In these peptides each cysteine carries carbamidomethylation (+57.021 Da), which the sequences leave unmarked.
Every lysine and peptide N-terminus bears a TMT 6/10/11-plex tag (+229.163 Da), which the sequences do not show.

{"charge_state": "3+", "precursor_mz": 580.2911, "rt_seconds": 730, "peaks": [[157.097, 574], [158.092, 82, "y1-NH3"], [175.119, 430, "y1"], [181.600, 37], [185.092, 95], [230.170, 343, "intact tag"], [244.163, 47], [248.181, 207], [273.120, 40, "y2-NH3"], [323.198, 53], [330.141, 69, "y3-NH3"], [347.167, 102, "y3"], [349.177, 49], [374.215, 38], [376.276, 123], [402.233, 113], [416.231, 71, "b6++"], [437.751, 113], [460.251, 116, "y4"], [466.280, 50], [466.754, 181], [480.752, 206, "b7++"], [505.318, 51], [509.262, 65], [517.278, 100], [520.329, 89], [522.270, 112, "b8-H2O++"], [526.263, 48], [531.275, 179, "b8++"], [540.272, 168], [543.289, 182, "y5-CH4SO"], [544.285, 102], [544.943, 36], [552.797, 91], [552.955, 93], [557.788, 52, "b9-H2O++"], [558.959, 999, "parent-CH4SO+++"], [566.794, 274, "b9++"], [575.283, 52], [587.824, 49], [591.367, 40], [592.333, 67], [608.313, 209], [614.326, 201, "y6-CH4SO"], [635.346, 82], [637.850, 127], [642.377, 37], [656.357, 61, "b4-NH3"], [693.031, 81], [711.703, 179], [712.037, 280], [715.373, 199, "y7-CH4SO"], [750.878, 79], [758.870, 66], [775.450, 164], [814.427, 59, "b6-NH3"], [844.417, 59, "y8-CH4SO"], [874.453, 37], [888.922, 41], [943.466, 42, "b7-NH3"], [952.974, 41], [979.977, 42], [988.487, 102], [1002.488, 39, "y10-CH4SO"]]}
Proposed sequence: REGTGTETAM[Oxidation]IGDR
Probability correct: 0.99
Modifications: oxidation on M10
Calculated mass: 1737.8519 Da
Mass error: -0.2 ppm
Matched intensity: 48%
Bond coverage: 7 of 13
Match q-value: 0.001
Source protein: Peptidyl-prolyl cis-trans isomerase FKBP4 (Fkbp4, Q9QVC8)
Order taken from the database: R1-T6, G12-D13

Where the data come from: Origin (species): Rattus norvegicus. The protease used was trypsin. Mass spectrometer: Orbitrap Fusion. Fragmentation method: HCD.